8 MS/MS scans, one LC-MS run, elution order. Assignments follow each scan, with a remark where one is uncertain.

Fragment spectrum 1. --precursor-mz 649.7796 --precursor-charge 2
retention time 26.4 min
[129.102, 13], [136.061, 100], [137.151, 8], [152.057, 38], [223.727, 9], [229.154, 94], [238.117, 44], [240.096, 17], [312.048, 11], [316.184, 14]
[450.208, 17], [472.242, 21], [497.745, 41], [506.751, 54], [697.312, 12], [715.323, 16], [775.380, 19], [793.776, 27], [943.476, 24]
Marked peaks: {"y2": 229.15, "y3": 316.18, "y9^2": 472.24, "y10-H3PO4^2": 506.75, "y7": 775.38, "y9": 943.48}
Top hit: STS(+79.97)PAGQHHSPI
Estimated confidence: more likely than not
Next best: S(+79.97)TSPAGQHHSPI (less likely)
Too few site-determining ions to place the modification firmly.

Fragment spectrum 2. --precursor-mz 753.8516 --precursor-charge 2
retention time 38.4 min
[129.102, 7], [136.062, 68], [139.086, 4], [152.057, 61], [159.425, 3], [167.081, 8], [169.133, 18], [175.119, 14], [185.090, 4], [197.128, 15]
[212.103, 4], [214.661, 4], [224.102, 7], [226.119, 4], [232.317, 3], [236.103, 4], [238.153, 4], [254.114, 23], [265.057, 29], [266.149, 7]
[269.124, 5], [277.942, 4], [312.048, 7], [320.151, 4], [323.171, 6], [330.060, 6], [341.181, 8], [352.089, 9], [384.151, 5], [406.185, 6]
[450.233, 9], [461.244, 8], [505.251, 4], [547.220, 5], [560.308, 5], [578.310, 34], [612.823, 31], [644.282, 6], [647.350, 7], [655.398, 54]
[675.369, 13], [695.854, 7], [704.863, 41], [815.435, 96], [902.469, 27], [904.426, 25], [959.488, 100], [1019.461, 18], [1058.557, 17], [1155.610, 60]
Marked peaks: {"b2-H3PO4": 167.08, "int(PV-CO)": 169.13, "y1": 175.12, "int(PS)": 185.09, "int(PV)": 197.13, "b3-H3PO4": 254.11, "b2": 265.06, "int(SPVG)": 341.18, "b3": 352.09, "b5-H3PO4": 450.23, "y4": 461.24, "y5": 560.31, "y12^2": 578.31, "y13-H2O^2": 612.82, "y6": 647.35, "p-H3PO4^2": 704.86, "y8": 815.44, "y9": 902.47, "y10": 959.49, "y11": 1058.56, "y12": 1155.61}
Top hit: S(+79.97)PSPVGSPASVAQSR
Estimated confidence: about even
Next best: SPS(+79.97)PVGSPASVAQSR (about even)
Too few site-determining ions to place the modification firmly.
Species: Homo sapiens

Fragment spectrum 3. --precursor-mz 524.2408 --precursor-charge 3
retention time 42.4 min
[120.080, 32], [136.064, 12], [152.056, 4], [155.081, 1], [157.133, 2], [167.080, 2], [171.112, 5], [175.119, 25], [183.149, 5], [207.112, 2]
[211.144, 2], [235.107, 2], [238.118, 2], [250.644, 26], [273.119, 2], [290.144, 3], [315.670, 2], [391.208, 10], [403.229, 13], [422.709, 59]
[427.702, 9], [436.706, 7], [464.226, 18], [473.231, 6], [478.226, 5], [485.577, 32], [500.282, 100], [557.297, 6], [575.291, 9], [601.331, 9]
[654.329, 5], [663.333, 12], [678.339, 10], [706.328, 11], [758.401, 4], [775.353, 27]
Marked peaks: {"imm. F": 120.08, "y1": 175.12, "int(PL-CO)": 183.15, "a2": 207.11, "int(PL)": 211.14, "b2": 235.11, "y4^2": 250.64, "y2-NH3": 273.12, "y2": 290.14, "b3": 391.21, "y3": 403.23, "b8-H3PO4^2": 436.71, "y4": 500.28, "b5": 575.29, "y5": 601.33, "y12-H3PO4^2": 663.33, "a6": 678.34, "b6": 706.33, "b7-H3PO4": 775.35}
Top hit: FSRPSMS(+79.97)PTPLDR
Estimated confidence: almost certain
Mods: phosphorylation on S7
Bond coverage: 9 of 12
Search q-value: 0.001
Species: Homo sapiens
Order not shown by the fragments: F1-S2, P4-S5, S7-P8

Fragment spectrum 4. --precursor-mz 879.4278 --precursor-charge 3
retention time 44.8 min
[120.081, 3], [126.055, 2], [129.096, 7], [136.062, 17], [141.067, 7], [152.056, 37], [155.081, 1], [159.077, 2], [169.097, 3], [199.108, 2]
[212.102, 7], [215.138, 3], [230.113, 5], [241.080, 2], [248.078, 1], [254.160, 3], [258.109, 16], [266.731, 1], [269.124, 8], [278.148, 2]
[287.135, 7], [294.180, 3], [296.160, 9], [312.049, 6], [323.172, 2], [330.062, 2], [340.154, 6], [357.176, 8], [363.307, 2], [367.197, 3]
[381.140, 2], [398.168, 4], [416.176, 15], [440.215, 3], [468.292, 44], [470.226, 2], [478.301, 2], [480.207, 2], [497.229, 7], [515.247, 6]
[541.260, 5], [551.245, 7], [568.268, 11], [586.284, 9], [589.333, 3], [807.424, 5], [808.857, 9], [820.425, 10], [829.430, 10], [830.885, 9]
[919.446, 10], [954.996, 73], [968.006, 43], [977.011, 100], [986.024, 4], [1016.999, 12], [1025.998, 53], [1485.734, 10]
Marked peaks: {"b2-H2O": 141.07, "b2": 159.08, "int(AP)": 169.10, "int(PT)": 199.11, "int(TQ-H2O)": 212.10, "y2": 215.14, "int(TQ)": 230.11, "int(PR)": 254.16, "int(QE)": 258.11, "b3-H2O": 269.12, "int(PPT-H2O)": 278.15, "b3": 287.14, "int(PPT)": 296.16, "int(QEV)": 357.18, "int(APPT)": 367.20, "b4-H2O": 398.17, "b4": 416.18, "y4": 468.29, "b5-H2O": 497.23, "b5": 515.25, "b6-H2O": 568.27, "b6": 586.28, "y16-H3PO4^2": 829.43, "y19-H3PO4^2": 977.01, "y19-H2O^2": 1017.00, "y19^2": 1026.00}
Top hit: GTQEVAPPTPLTPTSHTANTS(+79.97)PRPV
Estimated confidence: more likely than not

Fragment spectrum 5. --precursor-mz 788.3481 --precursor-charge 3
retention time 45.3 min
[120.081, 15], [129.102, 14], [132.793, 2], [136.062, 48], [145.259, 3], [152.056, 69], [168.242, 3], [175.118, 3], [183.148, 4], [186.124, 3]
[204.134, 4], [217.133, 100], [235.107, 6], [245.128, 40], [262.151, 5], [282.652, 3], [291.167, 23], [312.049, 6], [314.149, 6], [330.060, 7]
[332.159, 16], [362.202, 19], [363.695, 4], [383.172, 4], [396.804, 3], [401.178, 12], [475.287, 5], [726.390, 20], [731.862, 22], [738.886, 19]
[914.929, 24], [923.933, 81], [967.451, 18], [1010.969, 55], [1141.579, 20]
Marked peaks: {"imm. F": 120.08, "y1-H2O": 129.10, "y2-H2O": 186.12, "y2": 204.13, "a2": 217.13, "int(FS)": 235.11, "b2": 245.13, "y3": 291.17, "b3-H2O": 314.15, "b3": 332.16, "y4": 362.20, "y7^2": 363.70, "b4-H2O": 401.18, "y5": 475.29, "y7": 726.39, "y14^2": 731.86, "y18-H3PO4^2": 923.93, "y19-H3PO4^2": 967.45, "y20-H3PO4^2": 1010.97, "y11": 1141.58}
Top hit: PFSSPSMS(+79.97)PSHGMNIHNLASGK
Estimated confidence: more likely than not
Next best: PFSSPS(+79.97)MSPSHGMNIHNLASGK (less likely)
Too few site-determining ions to place the modification firmly.
Species: Homo sapiens

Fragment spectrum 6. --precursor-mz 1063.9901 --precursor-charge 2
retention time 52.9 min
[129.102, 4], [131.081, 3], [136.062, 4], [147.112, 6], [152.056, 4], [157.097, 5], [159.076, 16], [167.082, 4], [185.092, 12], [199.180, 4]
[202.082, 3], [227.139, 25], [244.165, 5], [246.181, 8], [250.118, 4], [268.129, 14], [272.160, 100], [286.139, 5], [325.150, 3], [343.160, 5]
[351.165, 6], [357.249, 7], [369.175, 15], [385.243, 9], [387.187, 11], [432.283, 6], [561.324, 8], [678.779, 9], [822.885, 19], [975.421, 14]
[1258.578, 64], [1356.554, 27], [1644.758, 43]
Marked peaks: {"y1-H2O": 129.10, "a2": 131.08, "y1": 147.11, "int(PS-CO)": 157.10, "b2": 159.08, "int(PS-H2O)": 167.08, "int(PS)": 185.09, "a3": 244.17, "y2": 246.18, "int(PST-H2O)": 268.13, "b3": 272.16, "int(PST)": 286.14, "a4": 357.25, "b4": 385.24, "int(PSTT)": 387.19, "y4": 432.28, "y5": 561.32, "y12^2": 678.78, "y16-H3PO4^2": 822.89, "y9-H3PO4": 975.42, "y12-H3PO4": 1258.58, "y12": 1356.55, "y16-H3PO4": 1644.76}
Top hit: SAIIPSTTPSVDS(+79.97)DDESVVK
Estimated confidence: highly likely
Next best: SAIIPSTTPS(+79.97)VDSDDESVVK (less likely)
Too few site-determining ions to place the modification firmly.
Mods: phosphorylation on S13
Bond coverage: 8 of 19
Species: Homo sapiens
Order not shown by the fragments: S1-A2, P5-T8, P9-D15, S17-V18

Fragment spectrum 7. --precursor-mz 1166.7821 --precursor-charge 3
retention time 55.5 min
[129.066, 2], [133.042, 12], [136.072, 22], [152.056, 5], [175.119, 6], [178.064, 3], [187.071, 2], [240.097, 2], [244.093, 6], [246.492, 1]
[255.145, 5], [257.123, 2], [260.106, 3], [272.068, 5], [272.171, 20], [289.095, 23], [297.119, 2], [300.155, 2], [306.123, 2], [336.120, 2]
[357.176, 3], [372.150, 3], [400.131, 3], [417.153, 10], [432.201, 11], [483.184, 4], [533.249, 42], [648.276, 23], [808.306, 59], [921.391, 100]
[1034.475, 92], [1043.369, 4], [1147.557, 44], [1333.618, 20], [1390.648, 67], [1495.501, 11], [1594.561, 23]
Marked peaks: {"imm. C(cam)": 133.04, "y1": 175.12, "int(GE)": 187.07, "int(QD)": 244.09, "y2-NH3": 255.15, "int(QQ)": 257.12, "int(VC(+57.02))": 260.11, "y2": 272.17, "int(C(+57.02)Q)": 289.10, "int(GEI)": 300.16, "b3": 336.12, "int(GGEI)": 357.18, "int(QGGE)": 372.15, "int(C(+57.02)QQ)": 417.15, "y3": 432.20, "y4": 533.25, "y5": 648.28, "y6": 808.31, "y7": 921.39, "y8": 1034.48, "b9-H3PO4": 1043.37, "y9": 1147.56, "y11": 1333.62, "y12": 1390.65, "b12-H3PO4": 1495.50, "b13-H3PO4": 1594.56}
Top hit: DGYET(+79.97)DHQDYC(+57.02)EVC(+57.02)QQGGEIILC(+57.02)DTC(+57.02)PR
Estimated confidence: almost certain
Mods: phosphorylation on T5, carbamidomethylation on C11, carbamidomethylation on C14, carbamidomethylation on C23 and carbamidomethylation on C26
Bond coverage: 12 of 27
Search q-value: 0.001
Order not shown by the fragments: D1-Y3, E4-Q16, G18-E19

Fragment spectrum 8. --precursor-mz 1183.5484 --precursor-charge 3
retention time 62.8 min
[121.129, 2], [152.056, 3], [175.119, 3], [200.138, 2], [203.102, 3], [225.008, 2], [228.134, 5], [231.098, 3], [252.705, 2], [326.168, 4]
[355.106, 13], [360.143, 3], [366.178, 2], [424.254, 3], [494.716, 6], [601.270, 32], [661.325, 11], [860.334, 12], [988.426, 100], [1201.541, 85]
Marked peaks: none
Top hit: no reliable match

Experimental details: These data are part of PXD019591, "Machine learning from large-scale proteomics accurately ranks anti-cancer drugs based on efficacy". The analysed material came from Homo sapiens. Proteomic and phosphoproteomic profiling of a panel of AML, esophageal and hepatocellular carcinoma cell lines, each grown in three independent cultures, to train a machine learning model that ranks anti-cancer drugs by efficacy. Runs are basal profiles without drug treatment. Recorded for this sample: material: cancer cell line. The peptides result from digestion with trypsin. The instrument used was Q Exactive Plus.